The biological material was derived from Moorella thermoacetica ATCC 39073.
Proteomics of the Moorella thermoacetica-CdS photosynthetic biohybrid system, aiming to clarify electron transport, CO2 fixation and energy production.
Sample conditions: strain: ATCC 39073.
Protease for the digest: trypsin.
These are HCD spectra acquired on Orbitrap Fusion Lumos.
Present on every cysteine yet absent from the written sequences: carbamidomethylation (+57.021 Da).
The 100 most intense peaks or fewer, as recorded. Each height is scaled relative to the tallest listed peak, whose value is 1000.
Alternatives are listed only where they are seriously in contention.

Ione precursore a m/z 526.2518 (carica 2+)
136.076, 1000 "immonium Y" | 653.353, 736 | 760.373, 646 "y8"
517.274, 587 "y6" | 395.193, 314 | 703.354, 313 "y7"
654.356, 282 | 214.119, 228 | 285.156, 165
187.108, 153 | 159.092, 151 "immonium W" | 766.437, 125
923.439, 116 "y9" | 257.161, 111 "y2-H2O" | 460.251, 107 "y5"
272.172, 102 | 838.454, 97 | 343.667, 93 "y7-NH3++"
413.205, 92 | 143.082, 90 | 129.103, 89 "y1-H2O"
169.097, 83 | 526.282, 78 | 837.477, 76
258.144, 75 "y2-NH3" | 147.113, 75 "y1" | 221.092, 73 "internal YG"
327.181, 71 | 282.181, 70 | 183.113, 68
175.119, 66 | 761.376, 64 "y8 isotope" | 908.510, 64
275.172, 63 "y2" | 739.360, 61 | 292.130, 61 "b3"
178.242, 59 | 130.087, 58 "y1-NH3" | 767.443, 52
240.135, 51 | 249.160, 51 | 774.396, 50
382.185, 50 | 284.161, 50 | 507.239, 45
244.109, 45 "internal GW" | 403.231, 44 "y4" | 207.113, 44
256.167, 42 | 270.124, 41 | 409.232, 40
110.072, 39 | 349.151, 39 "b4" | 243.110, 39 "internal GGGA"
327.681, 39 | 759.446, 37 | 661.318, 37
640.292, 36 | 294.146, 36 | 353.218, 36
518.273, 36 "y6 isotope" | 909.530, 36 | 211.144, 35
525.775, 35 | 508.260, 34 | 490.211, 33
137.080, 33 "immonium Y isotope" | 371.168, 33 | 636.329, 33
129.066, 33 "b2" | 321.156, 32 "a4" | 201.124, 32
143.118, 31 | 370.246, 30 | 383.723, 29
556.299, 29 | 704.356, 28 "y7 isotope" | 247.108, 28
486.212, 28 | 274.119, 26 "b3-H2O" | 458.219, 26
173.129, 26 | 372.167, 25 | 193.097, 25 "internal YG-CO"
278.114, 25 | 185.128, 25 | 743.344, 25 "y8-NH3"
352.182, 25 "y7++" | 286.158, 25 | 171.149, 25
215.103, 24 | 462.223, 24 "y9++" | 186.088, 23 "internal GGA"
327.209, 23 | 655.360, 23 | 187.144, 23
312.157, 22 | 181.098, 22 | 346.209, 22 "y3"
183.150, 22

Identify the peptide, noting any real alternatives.
1. GAYGWGGGAQK (very high)